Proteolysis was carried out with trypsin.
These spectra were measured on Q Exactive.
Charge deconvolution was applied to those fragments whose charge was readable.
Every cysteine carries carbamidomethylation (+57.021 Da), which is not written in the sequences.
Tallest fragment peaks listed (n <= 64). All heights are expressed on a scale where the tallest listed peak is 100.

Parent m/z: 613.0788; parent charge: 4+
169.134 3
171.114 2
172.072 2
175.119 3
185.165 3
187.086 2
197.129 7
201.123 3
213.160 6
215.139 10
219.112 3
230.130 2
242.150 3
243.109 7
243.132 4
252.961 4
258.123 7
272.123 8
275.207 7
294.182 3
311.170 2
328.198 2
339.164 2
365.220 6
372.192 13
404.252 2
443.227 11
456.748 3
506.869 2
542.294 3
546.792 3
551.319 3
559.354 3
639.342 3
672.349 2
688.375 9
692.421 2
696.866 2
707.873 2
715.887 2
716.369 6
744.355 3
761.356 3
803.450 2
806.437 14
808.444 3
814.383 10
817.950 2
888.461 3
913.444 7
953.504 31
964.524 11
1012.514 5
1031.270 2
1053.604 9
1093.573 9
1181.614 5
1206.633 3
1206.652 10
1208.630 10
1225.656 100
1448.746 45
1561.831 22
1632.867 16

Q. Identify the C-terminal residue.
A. Lysine (K)

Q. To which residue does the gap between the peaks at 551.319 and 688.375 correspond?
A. Here the gap is 137.056, a match for histidine (H) with its residue mass of 137.059.

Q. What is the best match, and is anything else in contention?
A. EIFAVAWAIGNALEYLHFEKK
How sure: very high

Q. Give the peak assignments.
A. 171.114 (internal AV) | 172.072 (internal GN) | 215.139 (a2) | 219.112 (internal FA) | 230.130 (y5³⁺) | 242.150 (internal AVA) | 243.109 (internal GNA) | 243.132 (b2) | 258.123 (internal AW) | 275.207 (y2) | 372.192 (b3-H2O) | 404.252 (y3) | 443.227 (b4-H2O) | 542.294 (b5-H2O) | 551.319 (y4) | 639.342 (y10²⁺) | 688.375 (y5) | 716.369 (y12-NH3²⁺) | 888.461 (b8) | 964.524 (y7) | 1093.573 (y8) | 1206.652 (y9) | 1448.746 (y12) | 1561.831 (y13) | 1632.867 (y14)